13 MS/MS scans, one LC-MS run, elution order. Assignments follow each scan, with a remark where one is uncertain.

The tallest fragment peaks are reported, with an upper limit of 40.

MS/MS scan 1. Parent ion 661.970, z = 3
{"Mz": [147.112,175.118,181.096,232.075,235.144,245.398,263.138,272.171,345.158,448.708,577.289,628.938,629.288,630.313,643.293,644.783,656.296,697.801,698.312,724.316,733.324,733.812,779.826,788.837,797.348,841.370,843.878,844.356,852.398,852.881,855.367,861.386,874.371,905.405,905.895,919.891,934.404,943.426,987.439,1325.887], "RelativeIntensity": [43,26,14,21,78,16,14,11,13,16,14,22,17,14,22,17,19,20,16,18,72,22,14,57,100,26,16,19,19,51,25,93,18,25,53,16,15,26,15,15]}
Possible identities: no confident match
Precursor neutral mass: 1982.888 Da

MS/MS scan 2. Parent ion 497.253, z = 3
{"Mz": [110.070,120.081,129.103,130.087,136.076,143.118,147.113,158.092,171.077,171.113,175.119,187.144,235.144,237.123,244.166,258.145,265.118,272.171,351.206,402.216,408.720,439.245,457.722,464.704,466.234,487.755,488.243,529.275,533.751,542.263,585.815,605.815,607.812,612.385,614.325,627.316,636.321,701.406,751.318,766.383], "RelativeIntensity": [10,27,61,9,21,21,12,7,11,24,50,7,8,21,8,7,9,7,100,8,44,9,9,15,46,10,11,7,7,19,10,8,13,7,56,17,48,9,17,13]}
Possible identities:
1) KETRWPPYQER (prob. 30%)
Precursor neutral mass: 1488.737 Da
Identified fragments:
  175.119 y1
  136.076 Y immonium
  607.812 y9-18^2+
  488.243 y7^2+
  439.245 b7-18^2+
  158.092 y1-17
  258.145 b2

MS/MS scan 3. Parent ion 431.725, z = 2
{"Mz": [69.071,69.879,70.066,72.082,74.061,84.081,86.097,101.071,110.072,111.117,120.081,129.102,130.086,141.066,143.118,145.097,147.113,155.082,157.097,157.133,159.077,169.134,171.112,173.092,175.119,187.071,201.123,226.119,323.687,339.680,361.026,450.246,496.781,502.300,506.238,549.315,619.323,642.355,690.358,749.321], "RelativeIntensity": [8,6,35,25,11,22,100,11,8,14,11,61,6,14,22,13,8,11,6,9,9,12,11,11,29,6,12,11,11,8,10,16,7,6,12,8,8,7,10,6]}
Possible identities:
1) ATAIEMAR (prob. 80%)
Precursor neutral mass: 861.435 Da
Identified fragments:
  86.097 L/I immonium
  175.119 y1
  145.097 a2
  506.238 y4
  173.092 b2
  226.119 b3-18
  74.061 T immonium
  155.082 b2-18
  690.358 y6
  619.323 y5

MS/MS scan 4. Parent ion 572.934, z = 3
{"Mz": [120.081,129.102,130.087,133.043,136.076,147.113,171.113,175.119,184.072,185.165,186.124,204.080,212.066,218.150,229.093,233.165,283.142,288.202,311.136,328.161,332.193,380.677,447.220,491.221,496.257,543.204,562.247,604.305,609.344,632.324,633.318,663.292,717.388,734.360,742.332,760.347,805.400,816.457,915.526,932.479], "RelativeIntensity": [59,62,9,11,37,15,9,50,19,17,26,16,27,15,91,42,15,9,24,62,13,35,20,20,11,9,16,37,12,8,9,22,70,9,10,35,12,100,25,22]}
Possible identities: no reliable match
Precursor neutral mass: 1715.780 Da

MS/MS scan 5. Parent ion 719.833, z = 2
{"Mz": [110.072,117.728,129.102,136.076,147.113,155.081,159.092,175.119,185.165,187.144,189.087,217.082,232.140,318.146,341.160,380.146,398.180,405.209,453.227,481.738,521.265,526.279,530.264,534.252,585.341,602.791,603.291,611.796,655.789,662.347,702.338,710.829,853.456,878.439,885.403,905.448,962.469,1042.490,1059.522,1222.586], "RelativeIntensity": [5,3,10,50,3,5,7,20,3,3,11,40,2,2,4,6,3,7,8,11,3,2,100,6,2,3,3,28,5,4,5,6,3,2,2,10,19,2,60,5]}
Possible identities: not identified
Precursor neutral mass: 1437.651 Da

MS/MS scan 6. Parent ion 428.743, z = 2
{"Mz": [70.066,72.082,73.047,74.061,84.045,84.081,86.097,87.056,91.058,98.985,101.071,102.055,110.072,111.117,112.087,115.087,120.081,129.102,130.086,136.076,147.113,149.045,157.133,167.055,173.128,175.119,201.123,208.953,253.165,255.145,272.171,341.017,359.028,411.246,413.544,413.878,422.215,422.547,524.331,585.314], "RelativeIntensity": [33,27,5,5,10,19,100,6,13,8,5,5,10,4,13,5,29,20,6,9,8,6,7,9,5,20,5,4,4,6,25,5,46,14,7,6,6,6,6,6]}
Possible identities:
1) [-17.0265]-QGFLRPR (prob. 30%)
Precursor neutral mass: 855.471 Da
Identified fragments:
  86.097 L/I immonium
  70.066 P immonium
  120.081 F immonium
  272.171 y2
  175.119 y1
  411.246 y3-17
  112.087 R-17 immonium
  84.045 a1
  524.331 y4-17
  255.145 y2-17
  585.314 b5
  101.071 Q immonium

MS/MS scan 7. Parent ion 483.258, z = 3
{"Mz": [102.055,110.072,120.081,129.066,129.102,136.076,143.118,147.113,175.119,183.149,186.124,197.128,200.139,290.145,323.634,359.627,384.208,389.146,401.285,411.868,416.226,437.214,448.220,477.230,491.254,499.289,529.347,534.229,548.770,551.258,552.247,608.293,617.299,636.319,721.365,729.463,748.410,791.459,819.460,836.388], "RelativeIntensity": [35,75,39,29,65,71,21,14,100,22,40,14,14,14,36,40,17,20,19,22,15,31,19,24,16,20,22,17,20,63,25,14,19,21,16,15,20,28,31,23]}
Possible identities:
1) AKVEAINGLNFDR via the M+1 peak (prob. 90%)
Precursor neutral mass: 1446.752 Da (M+1 peak); Order not fixed by the main ion series: A1-K2, V3-A5, I6-N7, G8-L9
Identified fragments:
  175.119 y1
  551.258 y4
  120.081 F immonium
  102.055 E immonium
  437.214 y3
  499.289 b5
  534.229 y4-17
  721.365 y6
  200.139 b2
  290.145 y2

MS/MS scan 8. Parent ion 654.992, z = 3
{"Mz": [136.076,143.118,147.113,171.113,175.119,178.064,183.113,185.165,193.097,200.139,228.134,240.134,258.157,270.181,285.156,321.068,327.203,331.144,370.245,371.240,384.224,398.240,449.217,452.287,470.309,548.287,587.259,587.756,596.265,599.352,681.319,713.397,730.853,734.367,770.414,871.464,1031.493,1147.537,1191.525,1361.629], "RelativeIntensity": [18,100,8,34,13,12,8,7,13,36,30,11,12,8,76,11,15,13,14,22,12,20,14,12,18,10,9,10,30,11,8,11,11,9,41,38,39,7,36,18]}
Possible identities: unassigned
Precursor neutral mass: 1961.954 Da

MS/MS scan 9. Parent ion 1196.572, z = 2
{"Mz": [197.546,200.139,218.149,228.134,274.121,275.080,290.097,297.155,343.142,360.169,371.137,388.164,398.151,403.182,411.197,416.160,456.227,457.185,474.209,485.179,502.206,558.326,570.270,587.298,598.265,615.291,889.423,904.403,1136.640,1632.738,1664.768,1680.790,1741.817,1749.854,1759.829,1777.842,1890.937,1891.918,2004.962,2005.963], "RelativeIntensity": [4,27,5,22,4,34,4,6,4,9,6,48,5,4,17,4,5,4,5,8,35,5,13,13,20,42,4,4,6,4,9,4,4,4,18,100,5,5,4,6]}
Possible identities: no peptide assigned
Precursor neutral mass: 2391.129 Da

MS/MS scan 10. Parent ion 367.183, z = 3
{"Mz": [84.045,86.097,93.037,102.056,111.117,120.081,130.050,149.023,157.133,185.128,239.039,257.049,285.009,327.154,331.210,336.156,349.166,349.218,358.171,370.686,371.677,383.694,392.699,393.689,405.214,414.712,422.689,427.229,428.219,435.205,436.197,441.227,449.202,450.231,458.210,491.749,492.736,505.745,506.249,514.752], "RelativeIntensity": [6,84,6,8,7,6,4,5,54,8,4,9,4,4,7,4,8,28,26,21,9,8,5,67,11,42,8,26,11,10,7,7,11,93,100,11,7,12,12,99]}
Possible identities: unknown
Precursor neutral mass: 1098.527 Da

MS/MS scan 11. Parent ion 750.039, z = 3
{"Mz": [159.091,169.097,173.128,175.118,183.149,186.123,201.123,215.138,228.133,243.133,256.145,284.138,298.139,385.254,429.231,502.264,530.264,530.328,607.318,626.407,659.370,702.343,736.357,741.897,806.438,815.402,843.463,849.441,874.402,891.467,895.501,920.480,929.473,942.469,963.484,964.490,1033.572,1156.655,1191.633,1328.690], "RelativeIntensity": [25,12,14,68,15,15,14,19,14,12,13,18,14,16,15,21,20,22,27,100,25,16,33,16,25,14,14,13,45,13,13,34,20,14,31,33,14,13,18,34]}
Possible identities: not identified
Precursor neutral mass: 2247.095 Da

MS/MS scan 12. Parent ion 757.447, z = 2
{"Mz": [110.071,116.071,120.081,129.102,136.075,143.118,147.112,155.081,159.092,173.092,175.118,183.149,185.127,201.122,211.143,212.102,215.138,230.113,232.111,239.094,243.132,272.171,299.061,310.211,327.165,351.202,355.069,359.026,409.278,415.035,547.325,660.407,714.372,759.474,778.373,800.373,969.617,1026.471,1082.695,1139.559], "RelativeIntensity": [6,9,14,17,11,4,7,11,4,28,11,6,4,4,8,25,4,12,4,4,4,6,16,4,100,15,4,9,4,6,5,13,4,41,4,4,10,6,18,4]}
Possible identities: no confident match
Precursor neutral mass: 1512.879 Da

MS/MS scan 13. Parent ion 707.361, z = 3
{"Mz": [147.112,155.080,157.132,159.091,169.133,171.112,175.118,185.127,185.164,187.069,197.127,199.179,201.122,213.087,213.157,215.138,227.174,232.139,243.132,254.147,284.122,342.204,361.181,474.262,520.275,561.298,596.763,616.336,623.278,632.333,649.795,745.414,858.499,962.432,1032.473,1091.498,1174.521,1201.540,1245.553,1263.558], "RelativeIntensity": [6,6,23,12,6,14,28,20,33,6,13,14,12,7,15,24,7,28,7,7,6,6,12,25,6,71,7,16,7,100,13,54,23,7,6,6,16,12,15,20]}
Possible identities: no peptide assigned
Precursor neutral mass: 2119.061 Da

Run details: The sample material stems from Moorella thermoacetica ATCC 39073. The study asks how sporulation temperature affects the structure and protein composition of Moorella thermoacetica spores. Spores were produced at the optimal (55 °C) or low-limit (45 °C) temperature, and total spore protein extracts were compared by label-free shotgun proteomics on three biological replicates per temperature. Sample details: strain: ATCC 39073; material: spores; treatment: sporulation at 55 °C; medium: meat liver agar; extract: total spore protein extract. Peptides were produced with trypsin as the protease. Instrument: Exactive Plus (fragmentation by HCD).